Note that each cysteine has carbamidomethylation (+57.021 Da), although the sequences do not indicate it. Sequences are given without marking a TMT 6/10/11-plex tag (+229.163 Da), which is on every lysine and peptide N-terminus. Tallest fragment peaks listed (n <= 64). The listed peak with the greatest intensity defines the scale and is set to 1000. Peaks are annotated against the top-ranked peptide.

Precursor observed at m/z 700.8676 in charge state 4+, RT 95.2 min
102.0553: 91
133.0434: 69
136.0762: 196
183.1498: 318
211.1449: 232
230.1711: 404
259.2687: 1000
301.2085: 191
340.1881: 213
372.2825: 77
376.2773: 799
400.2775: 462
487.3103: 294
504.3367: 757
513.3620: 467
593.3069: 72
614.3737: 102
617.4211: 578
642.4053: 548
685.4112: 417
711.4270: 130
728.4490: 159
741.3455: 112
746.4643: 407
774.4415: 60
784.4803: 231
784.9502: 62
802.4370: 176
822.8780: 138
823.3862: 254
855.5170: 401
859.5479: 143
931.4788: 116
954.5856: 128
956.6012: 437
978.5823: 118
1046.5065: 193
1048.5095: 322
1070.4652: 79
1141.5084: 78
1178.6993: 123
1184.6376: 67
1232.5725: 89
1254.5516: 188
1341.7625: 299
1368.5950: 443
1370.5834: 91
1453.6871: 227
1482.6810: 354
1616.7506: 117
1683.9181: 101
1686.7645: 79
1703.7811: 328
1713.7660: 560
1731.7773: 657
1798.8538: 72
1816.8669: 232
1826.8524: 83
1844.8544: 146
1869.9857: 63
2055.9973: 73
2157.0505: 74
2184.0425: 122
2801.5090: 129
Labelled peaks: no assignments
ID: no confident match

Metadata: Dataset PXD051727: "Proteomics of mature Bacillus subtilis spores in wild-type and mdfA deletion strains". Organism: Bacillus subtilis PY79. The study asks how metabolic differentiation during sporulation, which depends on the mdfA (yjbA) gene, affects the proteome of mature Bacillus subtilis spores. Wild-type and mdfA deletion spores were labelled with two TMT10plex tags (129C and 130N), combined, and split into eight high-pH reversed-phase fractions. Conditions of this sample: strain: PY79; material: mature spores; extract: high pH reversed-phase peptide fraction; fraction: 3. Protease: trypsin. Measured on Orbitrap Fusion.